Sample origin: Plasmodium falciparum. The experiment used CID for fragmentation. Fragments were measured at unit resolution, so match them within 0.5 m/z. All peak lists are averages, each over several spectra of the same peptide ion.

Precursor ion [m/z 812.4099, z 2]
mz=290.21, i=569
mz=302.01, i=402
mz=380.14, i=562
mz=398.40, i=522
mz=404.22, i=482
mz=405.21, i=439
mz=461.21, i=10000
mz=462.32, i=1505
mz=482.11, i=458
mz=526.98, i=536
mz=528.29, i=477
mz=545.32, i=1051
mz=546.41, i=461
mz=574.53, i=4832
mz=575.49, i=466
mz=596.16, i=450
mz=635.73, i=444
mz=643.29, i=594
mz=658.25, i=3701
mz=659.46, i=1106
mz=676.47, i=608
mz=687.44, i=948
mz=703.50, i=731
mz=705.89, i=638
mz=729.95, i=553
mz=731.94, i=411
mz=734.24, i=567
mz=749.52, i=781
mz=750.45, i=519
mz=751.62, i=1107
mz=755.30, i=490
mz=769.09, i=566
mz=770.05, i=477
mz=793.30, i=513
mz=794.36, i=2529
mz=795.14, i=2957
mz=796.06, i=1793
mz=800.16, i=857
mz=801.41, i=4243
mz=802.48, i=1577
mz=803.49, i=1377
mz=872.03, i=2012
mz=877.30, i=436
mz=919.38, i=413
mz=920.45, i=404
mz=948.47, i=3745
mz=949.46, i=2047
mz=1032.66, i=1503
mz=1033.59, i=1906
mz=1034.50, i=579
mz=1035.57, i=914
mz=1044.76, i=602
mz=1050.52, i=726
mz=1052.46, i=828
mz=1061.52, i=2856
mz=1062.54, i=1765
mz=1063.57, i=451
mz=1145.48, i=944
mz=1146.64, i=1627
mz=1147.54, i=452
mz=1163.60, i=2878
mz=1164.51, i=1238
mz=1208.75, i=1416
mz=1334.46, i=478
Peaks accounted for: y2 +DR = 290.21, y3 +N = 404.22, y4 +G = 461.21, y5 +L = 574.53, y6 +I = 687.44, y7 +N = 801.41, y8 +F = 948.47, y9 +L = 1061.52, y10 +F = 1208.75, b6 = 676.47, b9 +FNI = 1050.52, b10 +L = 1163.60, b5-H2O = 545.32, b6-H2O = 658.25, b8-H2O = 919.38, b9-NH3 = 1033.59, b10-NH3 = 1146.64, y4 isotope = 462.32, b5-H2O isotope = 546.41, y5 isotope = 575.49, y7 isotope = 802.48, y8 isotope = 949.46, b9-NH3 isotope = 1034.50, y9 isotope = 1062.54, b10-NH3 isotope = 1147.54, b10 isotope = 1164.51
Interpretation: EANTFLFNILGNDR 99%
Mods: none | Calculated mass: 1622.8053 Da | Bond coverage: 9 of 13 | Residues whose order the peaks leave open: E1-T4, D13-R14